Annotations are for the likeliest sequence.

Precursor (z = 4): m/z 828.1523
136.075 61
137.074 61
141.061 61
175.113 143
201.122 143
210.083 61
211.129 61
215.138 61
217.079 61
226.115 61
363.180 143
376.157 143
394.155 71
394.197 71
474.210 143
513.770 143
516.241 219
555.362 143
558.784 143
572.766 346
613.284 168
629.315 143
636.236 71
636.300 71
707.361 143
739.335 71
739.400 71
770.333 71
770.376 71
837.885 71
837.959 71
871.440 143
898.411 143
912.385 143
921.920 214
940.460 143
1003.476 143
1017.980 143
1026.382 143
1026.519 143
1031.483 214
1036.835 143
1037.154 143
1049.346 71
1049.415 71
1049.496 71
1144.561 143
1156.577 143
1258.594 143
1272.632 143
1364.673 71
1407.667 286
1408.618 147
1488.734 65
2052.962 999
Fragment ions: y5 613.284, y8 898.411, y13 1407.667, y17 2+ 921.920, y19 2052.962, b8 871.440, b9 2+ 516.241, b10 1144.561, b10 2+ 572.766, b11 2+ 629.315, y19-H2O 2+ 1017.980, b7-H2O 2+ 363.180, int. LS 201.122, immonium Y 136.075
Leading candidate: TTDTRPAQC(+57.02)ILPLSPNHGTFGFDGLYSESK - strong
Theoretical neutral mass: 3308.5772 Da; Share of listed intensity explained: 43%; Cleavages seen: 8 of 29; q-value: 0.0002; Measured neutral mass: 3308.580 Da; Order not shown by the fragments: T1-Q8, P12-L13, S14-H17, G18-F22, D23-L25, Y26-K30

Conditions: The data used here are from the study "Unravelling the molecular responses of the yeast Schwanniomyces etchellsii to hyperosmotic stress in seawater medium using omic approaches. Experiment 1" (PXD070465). Recorded for this sample: organism: Schwanniomyces etchellsii; strain: CECT 11406; material: yeast cells. Digestion was done with trypsin. Source instrument: TripleTOF 6600+.